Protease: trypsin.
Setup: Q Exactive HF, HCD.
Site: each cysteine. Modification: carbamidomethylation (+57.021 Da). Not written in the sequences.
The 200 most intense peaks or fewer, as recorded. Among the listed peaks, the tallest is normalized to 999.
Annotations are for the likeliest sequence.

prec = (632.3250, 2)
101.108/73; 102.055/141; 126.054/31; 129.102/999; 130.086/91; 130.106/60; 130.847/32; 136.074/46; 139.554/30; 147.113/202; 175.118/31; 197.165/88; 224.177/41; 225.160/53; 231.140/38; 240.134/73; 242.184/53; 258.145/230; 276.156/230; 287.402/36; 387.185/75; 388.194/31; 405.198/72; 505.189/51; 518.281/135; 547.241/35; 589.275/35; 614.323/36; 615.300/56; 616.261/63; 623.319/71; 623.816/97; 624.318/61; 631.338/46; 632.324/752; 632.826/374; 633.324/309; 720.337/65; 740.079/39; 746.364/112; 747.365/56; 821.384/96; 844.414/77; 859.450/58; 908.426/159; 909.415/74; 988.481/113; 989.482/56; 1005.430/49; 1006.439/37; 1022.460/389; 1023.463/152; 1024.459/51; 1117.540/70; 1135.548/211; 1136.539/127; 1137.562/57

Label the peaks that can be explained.
147.113 = y1 | 276.156 = y2 | 405.198 = y3 | 518.281 = y4 | 720.337 = y6 | 821.384 = y7 | 908.426 = y8 | 1022.460 = y9 | 1135.548 = y10 | 242.184 = b2 | 746.364 = b7 | 859.450 = b8 | 988.481 = b9 | 1117.540 = b10 | 129.102 = y1-H2O | 130.086 = y1-NH3 | 258.145 = y2-H2O | 387.185 = y3-H2O | 615.300 = y5-H2O | 1005.430 = y9-NH3 | 224.177 = b2-H2O | 225.160 = b2-NH3 | 614.323 = b6-NH3 | 101.108 = a1 | 623.319 = precursor-H2O^2+ | 623.816 = precursor-NH3^2+ | 632.324 = precursor^2+ | 102.055 = E immonium | 130.106 = y1-H2O 13C | 624.318 = precursor-NH3^2+ 13C | 632.826 = precursor^2+ 13C | 633.324 = precursor^2+ 13C2 | 747.365 = b7 13C | 989.482 = b9 13C | 1006.439 = y9-NH3 13C | 1023.463 = y9 13C | 1024.459 = y9 13C2

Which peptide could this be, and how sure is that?
#1 KLNSTSDIEEK | 0.99

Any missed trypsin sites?
Missed sites: 1, after K1.